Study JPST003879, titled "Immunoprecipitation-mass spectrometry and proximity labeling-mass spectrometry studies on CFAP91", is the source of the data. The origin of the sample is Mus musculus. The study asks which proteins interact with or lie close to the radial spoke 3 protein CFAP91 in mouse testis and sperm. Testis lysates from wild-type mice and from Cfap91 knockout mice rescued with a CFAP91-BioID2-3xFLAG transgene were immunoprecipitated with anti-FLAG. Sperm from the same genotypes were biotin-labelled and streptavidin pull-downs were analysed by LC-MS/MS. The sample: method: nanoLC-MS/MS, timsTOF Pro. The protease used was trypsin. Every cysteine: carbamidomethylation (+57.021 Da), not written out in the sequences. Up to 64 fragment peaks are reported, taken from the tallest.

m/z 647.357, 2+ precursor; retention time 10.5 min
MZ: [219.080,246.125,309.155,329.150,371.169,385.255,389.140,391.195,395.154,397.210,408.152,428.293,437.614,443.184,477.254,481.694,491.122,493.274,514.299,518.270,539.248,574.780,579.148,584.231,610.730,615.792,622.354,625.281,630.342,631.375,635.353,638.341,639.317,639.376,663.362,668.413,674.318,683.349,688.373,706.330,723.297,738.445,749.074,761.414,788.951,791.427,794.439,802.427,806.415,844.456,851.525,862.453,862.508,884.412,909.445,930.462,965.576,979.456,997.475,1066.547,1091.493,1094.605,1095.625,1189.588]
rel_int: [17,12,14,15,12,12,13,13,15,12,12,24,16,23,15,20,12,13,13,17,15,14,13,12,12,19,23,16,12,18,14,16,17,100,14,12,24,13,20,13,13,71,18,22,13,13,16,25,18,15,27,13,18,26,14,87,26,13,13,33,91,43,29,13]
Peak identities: 428.293 is y4, 639.376 is y6, 738.445 is y7, 851.525 is y8, 965.576 is y9, 1094.605 is y10, 329.150 is b3, 443.184 is b4, 622.354 is y6-NH3, 539.248 is b5-NH3, 638.341 is precursor-H2O^2+, 309.155 is internal PNP, 493.274 is internal PNPLA
Interpretation: AQENIVPNPLAK
Chance of being right: 0.99
Modifications: none
Formula: C57H96N16O18
Calculated mass: 1292.7089 Da
Precursor neutral mass: 1292.699 Da